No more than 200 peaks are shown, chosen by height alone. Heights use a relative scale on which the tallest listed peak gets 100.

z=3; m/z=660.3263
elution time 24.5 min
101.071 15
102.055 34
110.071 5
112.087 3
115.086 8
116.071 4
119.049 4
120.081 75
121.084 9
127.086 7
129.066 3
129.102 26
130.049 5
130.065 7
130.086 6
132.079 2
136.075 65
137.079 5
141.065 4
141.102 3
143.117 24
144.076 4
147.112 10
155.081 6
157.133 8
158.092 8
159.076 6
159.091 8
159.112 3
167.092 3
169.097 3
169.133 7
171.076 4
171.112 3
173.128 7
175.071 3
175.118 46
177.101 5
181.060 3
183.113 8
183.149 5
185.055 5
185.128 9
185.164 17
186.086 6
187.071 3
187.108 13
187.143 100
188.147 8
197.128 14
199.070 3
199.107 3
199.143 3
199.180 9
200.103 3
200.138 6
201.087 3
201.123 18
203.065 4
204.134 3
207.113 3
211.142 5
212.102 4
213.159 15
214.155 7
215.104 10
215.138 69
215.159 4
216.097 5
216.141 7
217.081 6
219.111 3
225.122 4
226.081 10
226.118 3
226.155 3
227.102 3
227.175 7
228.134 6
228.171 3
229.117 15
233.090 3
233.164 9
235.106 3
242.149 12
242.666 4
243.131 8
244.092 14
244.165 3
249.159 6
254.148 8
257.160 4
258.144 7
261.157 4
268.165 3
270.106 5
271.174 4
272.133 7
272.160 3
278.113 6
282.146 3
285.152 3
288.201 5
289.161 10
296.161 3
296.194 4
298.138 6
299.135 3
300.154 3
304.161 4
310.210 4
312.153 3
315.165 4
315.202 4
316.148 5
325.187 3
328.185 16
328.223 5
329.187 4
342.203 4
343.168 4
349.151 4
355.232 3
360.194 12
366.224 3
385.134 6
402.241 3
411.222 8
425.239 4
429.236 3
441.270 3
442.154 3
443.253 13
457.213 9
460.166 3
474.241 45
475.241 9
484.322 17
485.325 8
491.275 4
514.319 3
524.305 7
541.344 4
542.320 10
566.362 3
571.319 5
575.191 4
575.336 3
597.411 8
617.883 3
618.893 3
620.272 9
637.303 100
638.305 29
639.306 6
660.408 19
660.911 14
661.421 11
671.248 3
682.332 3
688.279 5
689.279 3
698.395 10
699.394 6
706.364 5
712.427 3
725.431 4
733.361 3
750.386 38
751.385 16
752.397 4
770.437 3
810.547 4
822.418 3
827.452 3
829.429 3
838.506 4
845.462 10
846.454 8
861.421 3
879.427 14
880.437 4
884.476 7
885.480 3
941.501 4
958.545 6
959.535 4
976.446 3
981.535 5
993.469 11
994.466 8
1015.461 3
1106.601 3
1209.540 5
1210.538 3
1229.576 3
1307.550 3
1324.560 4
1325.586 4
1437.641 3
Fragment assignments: [(175.12, "y1 +R"), (289.16, "y2 +N"), (360.19, "y3 +A"), (474.24, "y4 +N"), (637.30, "y5 +Y"), (750.39, "y6 +L"), (879.43, "y7 +E"), (993.47, "y8 +N"), (1209.54, "y10 +SE"), (1324.56, "y11 +D"), (1437.64, "y12 +L"), (215.14, "b2 +TL"), (328.22, "b3 +L"), (443.25, "b4 +D"), (542.32, "b5 +V"), (1229.58, "b11"), (158.09, "y1-NH3"), (272.13, "y2-NH3"), (343.17, "y3-NH3"), (457.21, "y4-NH3"), (620.27, "y5-NH3"), (733.36, "y6-NH3"), (861.42, "y7-H2O"), (976.45, "y8-NH3"), (1307.55, "y11-NH3"), (197.13, "b2-H2O"), (310.21, "b3-H2O"), (425.24, "b4-H2O"), (524.31, "b5-H2O"), (187.14, "a2"), (514.32, "a5"), (175.07, "internal-DS-CO"), (185.06, "internal-DS-H2O"), (185.16, "internal-VL-CO"), (186.09, "internal-NA"), (187.11, "internal-DV-CO"), (199.07, "internal-SE-H2O"), (199.18, "internal-LL-CO"), (201.12, "internal-LD-CO"), (203.07, "internal-DS"), (213.16, "internal-VL"), (215.10, "internal-DV"), (216.10, "internal-EN-CO"), (217.08, "internal-SE"), (225.12, "internal-EL-H2O"), (226.08, "internal-EN-H2O"), (227.18, "internal-LL"), (229.12, "internal-LD"), (243.13, "internal-EL"), (244.09, "internal-EN"), (278.11, "internal-YN"), (298.14, "internal-LDS-H2O"), (316.15, "internal-LDS"), (328.19, "internal-LDV"), (342.20, "internal-LLD"), (349.15, "internal-YNA"), (441.27, "internal-LLDV"), (460.17, "internal-SENE"), (102.06, "Imm-E"), (112.09, "Imm-R-NH3"), (136.08, "Imm-Y"), (137.08, "Imm-Y iso1"), (188.15, "a2 iso1"), (216.14, "b2 iso1"), (329.19, "internal-LDV iso1"), (475.24, "y4 iso1"), (638.31, "y5 iso1"), (639.31, "y5 iso2"), (751.39, "y6 iso1"), (880.44, "y7 iso1"), (994.47, "y8 iso1"), (1210.54, "y10 iso1")]
Candidates, best first:
* TLLDVLDSENELYNANR, probability 99%
Modifications: none; Calculated mass: 1977.9643 Da; Bond coverage: 14 of 16; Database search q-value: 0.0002; Order taken from the database: T1-L2, S8-E9

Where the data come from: Protease: trypsin. Fragmentation: HCD; instrument: Q Exactive HF.